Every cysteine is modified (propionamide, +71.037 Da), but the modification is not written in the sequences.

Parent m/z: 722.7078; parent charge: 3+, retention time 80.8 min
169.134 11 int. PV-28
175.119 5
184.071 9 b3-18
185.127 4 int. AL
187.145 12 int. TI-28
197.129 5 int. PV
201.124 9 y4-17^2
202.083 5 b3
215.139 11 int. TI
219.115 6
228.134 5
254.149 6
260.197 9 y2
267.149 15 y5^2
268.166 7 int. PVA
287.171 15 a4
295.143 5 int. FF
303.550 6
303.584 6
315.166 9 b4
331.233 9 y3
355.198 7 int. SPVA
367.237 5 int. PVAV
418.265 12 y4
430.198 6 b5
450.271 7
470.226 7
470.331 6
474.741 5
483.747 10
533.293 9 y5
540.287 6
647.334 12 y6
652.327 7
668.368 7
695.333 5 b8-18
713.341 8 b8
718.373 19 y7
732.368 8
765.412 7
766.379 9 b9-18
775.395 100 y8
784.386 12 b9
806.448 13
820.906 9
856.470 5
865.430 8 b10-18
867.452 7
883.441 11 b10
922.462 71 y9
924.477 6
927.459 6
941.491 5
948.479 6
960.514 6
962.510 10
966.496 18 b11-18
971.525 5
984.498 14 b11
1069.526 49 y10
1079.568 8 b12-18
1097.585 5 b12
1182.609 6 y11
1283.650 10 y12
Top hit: GSGLDSPVAVTIFFGANDSALK - 0.99
Elemental formula: C97H152N24O32
Monoisotopic mass: 2165.1004 Da
Precursor error: +0.5 ppm
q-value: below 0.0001
Order taken from the database: G1-G3, S6-V8, L21-K22

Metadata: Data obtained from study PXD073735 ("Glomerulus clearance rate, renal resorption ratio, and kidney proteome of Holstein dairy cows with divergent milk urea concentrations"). This sample is of Bos taurus origin. Conditions of this sample: strain: German Holstein; material: kidney cortex and medulla; medium: total mixed ration, 15% crude protein. Digested with trypsin. MS used: Q Exactive HF.